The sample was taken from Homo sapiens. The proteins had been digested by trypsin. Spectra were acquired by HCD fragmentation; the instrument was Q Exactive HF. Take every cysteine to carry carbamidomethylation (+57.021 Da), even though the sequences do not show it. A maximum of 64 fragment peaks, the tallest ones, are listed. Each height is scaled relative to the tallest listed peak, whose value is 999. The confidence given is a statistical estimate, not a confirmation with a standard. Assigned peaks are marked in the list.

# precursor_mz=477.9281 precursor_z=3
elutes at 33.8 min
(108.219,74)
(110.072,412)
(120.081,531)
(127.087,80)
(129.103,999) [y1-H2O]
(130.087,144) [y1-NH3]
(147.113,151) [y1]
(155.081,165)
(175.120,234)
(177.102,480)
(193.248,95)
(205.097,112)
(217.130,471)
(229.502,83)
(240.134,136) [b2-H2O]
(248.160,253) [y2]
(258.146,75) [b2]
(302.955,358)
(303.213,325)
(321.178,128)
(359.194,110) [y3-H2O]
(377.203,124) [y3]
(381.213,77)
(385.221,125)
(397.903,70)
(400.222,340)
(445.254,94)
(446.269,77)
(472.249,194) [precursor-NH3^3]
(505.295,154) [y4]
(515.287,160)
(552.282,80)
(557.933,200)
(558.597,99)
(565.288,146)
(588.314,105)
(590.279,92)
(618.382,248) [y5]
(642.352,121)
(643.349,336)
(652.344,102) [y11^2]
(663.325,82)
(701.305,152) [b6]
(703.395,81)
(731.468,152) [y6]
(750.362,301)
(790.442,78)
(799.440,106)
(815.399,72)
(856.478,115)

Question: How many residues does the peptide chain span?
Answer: Number of residues: 12.

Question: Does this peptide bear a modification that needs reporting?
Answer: No, nothing to report.

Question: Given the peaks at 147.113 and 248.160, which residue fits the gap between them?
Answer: The residue mass of threonine (T) is 101.048, which matches the gap of 101.047.

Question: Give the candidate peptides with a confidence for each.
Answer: KEADEQLIKETK
Confidence in the match: confident

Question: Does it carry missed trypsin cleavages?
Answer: The sequence shows 2: after K1 and K9.

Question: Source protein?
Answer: MAX gene-associated protein (MGA, Q8IWI9), residues 2195 to 2206.

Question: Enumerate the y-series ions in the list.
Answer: y1, y2, y3, y4, y5, y6 and y11.